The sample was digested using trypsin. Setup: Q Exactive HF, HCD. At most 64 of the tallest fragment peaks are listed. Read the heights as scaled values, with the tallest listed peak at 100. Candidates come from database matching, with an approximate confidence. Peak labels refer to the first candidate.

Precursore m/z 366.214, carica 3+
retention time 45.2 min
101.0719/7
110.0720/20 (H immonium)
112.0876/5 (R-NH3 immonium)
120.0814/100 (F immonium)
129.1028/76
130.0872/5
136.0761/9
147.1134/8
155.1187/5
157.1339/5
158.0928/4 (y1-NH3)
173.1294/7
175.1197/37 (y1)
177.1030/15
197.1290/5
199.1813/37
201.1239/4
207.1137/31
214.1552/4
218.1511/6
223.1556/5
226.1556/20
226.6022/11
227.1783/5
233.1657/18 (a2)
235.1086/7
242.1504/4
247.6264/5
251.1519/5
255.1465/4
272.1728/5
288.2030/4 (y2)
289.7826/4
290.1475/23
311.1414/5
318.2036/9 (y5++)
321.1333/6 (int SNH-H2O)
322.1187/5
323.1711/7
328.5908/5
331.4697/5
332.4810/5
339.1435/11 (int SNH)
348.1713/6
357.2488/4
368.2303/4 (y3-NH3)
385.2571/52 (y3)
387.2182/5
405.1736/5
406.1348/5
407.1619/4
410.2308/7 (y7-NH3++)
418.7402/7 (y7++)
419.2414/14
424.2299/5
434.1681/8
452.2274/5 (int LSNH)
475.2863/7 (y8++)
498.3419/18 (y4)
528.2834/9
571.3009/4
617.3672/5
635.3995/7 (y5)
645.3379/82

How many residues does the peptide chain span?
Residue count: 9.

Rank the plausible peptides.
FLSNHIPLR
Confidence: 99%
Runners-up: none in contention

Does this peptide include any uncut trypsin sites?
Missed sites: 0.

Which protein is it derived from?
UDP-glucose:glycoprotein glucosyltransferase 1 (UGGT1, Q9NYU2), residues 520 to 528.

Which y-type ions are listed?
y1, y2, y3, y4, y5, y7 and y8.